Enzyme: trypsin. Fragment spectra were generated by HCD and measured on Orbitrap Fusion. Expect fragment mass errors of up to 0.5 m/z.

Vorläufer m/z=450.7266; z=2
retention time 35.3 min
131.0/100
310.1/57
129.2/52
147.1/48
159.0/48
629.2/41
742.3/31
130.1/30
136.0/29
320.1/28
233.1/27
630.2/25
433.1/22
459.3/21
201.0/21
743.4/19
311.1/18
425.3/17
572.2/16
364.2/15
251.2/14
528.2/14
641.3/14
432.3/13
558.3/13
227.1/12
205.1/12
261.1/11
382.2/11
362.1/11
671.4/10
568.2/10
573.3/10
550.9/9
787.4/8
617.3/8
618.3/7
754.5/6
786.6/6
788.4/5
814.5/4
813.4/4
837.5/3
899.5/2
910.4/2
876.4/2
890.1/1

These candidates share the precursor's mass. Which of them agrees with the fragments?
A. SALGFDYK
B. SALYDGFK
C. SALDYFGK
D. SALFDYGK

Final answer: A, SALGFDYK. The counts of b and y ions that match are 9 for A, 7 for B, 6 for C and 6 for D.

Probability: 99%
Annotation: y1-H2O 129.2, a2 131.0, Imm-Y 136.0, y1 147.1, b2 159.0, y2 310.1, y3 425.3, y4 572.2, y5 629.2, y6 742.3, y6 isotope 743.4, y7 813.4